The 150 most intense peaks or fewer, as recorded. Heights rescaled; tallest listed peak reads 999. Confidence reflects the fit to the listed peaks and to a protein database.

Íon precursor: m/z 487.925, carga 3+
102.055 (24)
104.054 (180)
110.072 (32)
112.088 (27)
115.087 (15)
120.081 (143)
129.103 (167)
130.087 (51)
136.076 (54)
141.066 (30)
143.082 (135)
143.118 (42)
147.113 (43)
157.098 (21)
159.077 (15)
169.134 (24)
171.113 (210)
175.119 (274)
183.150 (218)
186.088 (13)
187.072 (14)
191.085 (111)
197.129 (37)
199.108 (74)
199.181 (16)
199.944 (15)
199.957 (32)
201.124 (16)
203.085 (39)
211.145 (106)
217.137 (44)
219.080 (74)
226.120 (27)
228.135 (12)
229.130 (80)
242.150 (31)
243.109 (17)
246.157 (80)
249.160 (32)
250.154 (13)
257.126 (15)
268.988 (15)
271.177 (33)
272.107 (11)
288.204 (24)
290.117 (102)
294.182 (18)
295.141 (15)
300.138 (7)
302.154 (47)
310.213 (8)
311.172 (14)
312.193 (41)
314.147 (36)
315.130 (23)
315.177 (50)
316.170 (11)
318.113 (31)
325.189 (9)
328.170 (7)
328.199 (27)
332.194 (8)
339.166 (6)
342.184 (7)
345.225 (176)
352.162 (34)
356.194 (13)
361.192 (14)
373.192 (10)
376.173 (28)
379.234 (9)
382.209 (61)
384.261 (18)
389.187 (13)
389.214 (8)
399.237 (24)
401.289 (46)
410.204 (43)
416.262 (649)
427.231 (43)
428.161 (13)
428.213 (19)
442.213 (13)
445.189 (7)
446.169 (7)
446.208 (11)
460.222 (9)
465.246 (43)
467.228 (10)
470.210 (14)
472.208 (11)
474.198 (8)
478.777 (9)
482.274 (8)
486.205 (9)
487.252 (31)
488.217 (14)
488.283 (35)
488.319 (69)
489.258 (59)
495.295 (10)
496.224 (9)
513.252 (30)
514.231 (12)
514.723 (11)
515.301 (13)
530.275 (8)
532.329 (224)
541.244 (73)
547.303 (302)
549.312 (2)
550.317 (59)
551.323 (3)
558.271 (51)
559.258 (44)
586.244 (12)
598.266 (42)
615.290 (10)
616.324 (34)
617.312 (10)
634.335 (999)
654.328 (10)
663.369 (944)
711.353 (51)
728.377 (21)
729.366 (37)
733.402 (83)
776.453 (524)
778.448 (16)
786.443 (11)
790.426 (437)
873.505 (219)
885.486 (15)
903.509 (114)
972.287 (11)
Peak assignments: M immonium = 104.054; R-17 immonium = 112.088; GV-28 internal = 129.103; a2 = 143.118; GV internal = 157.098; AN[Deamidated]-28 internal = 159.077; b2 = 171.113; y1 = 175.119; AN[Deamidated] internal = 187.072; SM-28 internal = 191.085; AM internal = 203.085; SM internal = 219.080; y2-17 = 229.130; b3 = 242.150; y2 = 246.157; SMA-18 internal = 272.107; SMA internal = 290.117; MLG internal = 302.154; GAN[Deamidated]A internal = 315.130; AML internal = 316.170; N[Deamidated]AM internal = 318.113; y3-17 = 328.199; b4-18 = 339.166; y3 = 345.225; AMLG internal = 373.192; VSMA internal = 389.187; y4-17 = 399.237; b5-18 = 410.204; y4 = 416.262; b5 = 428.213; y5-17 = 530.275; b6-18 = 541.244; y5 = 547.303; b6 = 559.258; y6-18 = 616.324; y6-17 = 617.312; y6 = 634.335; b7-18 = 654.328; b8-18 = 711.353; b8 = 729.366; y7 = 733.402; y8 = 790.426; y9 = 903.509
Candidates, best first:
1. LGAN[Deamidated]AMLGVSMAVAR [0.65]
2. LGANAMLGVSMAVAR as its M+1 isotope [0.10]
Neutral mass: 1460.753 Da

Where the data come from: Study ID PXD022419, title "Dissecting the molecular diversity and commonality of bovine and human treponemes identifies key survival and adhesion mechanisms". The sample: organism: Treponema phagedenis; material: cell pellet. Proteins were digested with trypsin. Mass spectrometer used: Q Exactive.